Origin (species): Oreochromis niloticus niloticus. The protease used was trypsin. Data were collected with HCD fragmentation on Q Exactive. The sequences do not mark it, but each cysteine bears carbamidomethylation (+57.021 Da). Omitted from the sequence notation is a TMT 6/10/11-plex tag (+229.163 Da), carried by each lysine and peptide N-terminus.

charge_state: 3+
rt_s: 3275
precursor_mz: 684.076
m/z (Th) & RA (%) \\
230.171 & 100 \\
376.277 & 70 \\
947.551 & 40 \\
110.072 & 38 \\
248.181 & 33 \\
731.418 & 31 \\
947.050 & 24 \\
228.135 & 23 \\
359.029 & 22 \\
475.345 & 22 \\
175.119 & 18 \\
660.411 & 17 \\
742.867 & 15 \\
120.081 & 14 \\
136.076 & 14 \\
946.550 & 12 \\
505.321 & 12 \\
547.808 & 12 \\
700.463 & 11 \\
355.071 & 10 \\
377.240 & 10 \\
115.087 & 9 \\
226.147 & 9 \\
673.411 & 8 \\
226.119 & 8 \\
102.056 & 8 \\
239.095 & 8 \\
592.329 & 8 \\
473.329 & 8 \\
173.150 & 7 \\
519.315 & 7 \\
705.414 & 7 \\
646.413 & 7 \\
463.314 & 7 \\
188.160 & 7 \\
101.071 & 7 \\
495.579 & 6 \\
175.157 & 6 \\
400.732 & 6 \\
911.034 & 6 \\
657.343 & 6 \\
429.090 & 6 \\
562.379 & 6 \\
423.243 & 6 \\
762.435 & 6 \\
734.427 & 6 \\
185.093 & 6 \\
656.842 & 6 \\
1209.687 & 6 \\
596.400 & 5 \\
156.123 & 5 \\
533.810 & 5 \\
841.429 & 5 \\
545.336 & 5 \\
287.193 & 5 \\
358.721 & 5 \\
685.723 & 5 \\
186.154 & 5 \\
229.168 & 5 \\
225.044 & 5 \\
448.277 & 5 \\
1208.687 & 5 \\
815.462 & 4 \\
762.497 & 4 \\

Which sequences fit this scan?
1. GGFTIGLSKPEEK, 99%

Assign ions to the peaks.
tag ion = 230.171; y1 = 376.277; y4 = 731.418; b9^2+ = 660.411; F immonium = 120.081; y2 = 505.321; y8^2+ = 673.411; E immonium = 102.056; b4 = 592.329; b5 = 705.414; b6 = 762.435; b1 = 287.193

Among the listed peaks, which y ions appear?
y1, y2, y4 and y8.

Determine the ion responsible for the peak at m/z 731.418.
m/z 731.418 is identified as y4, representing the last 4 residues (PEEK), charge 1+.

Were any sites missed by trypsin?
No missed sites.

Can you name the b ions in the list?
b1, b4, b5, b6 and b9.